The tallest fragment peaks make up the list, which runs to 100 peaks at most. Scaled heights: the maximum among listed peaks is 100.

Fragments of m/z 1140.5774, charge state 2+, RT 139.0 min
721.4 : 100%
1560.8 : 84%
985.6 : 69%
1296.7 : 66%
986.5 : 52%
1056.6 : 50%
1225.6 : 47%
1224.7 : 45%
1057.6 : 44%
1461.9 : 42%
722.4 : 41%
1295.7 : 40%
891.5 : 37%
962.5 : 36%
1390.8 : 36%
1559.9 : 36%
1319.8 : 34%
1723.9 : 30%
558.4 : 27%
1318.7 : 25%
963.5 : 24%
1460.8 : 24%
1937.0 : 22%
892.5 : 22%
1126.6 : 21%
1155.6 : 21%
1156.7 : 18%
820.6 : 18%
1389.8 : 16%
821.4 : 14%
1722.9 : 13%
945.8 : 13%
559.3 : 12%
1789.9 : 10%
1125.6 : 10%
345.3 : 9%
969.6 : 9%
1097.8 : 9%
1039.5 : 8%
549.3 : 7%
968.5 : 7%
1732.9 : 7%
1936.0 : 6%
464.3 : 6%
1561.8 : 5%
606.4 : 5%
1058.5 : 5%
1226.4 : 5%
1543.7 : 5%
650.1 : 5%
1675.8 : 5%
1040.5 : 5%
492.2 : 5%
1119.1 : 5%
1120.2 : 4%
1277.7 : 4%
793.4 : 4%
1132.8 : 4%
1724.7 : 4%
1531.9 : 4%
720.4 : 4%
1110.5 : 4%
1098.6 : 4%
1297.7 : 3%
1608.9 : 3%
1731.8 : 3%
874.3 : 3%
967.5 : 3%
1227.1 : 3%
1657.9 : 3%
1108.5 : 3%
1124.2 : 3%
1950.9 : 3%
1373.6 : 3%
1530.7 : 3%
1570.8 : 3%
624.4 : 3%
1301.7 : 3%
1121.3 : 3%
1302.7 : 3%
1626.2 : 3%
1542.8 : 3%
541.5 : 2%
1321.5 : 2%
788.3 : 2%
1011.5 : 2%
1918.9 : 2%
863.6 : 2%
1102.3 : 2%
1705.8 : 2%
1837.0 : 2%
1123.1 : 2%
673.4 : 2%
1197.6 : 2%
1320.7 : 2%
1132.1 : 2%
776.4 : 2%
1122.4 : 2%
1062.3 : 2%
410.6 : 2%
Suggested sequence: (tmt)-DFGGDVAAYVAPTNDLNGVR
Certainty: 0.99
Competing matches: n/a
Calculated monoisotopic mass: 2279.1385 Da | Precursor mass error: +0.8 ppm | Matched intensity: 56% | Bond coverage: 13 of 19 | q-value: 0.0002 | Protein: Clustered mitochondria protein homolog (CLUH, O75153) | Protein positions: 438-457 | Residues the ladder does not order: P12-N14, L16-R20
Ion assignments: 345.3 (b(1)), 464.3 (a(2)), 492.2 (b(2)), 549.3 (b(3)), 558.4 (y(5)), 559.3 (y(5) 13C), 606.4 (b(4)), 673.4 (y(6)), 721.4 (b(5)), 722.4 (b(5) 13C), 820.6 (b(6)), 863.6 (a(7)), 891.5 (b(7)), 892.5 (b(7) 13C), 962.5 (b(8)), 963.5 (b(8) 13C), 967.5 (y(9)-H2O), 985.6 (y(9)), 986.5 (y(9) 13C), 1039.5 (y(10)-NH3), 1040.5 (y(10)-NH3 13C), 1056.6 (y(10)), 1125.6 (b(9)), 1155.6 (y(11)), 1156.7 (y(11) 13C), 1224.7 (b(10)), 1277.7 (b(11)-H2O), 1295.7 (b(11)), 1301.7 (y(12)-NH3), 1302.7 (y(12)-NH3 13C), 1318.7 (y(12)), 1389.8 (y(13)), 1460.8 (y(14)), 1542.8 (y(15)-NH3), 1559.9 (y(15)), 1657.9 (y(16)-NH3), 1705.8 (b(15)-NH3), 1722.9 (b(15)), 1918.9 (y(19)-NH3), 1936.0 (y(19))

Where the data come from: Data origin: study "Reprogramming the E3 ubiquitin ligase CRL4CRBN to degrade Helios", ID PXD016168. Sample origin: Homo sapiens. Recorded for this sample: run type: fraction series; strain: Jurkat; material: cells; health: T-cell acute lymphoblastic leukemia cell line; time: 4 hours; tmt channels: vehicle (DMSO) x3, ALV1 1 µM, ALV2 1 µM; fraction: 23. The enzyme used for digestion was trypsin. The mass spectrometer used was Orbitrap Fusion Lumos, with CID as the fragmentation method. MS2 resolution: low (0.5 m/z tolerance).